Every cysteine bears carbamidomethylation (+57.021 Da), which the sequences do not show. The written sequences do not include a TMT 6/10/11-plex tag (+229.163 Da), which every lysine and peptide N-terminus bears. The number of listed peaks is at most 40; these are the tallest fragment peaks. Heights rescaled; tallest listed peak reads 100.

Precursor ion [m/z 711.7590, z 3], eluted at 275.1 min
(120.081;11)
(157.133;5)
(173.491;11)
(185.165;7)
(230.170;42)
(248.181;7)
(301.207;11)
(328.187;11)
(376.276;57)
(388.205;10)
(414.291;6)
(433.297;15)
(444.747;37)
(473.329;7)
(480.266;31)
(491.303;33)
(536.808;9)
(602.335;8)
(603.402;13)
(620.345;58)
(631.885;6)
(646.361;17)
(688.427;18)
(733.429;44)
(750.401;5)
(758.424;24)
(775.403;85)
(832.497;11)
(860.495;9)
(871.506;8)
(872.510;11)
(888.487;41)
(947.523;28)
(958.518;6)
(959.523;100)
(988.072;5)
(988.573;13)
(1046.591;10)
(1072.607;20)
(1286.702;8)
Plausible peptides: no reliable match

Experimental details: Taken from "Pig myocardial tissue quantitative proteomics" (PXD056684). The sample was obtained from Sus scrofa domesticus. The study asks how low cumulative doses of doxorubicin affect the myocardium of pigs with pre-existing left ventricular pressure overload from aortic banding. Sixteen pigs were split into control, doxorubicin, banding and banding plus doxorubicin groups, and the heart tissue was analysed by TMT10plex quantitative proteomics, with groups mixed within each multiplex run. Recorded for this sample: strain: Large White; material: myocardial tissue. The protein sample was treated with trypsin for digestion. Run on Orbitrap Fusion, fragmented with HCD.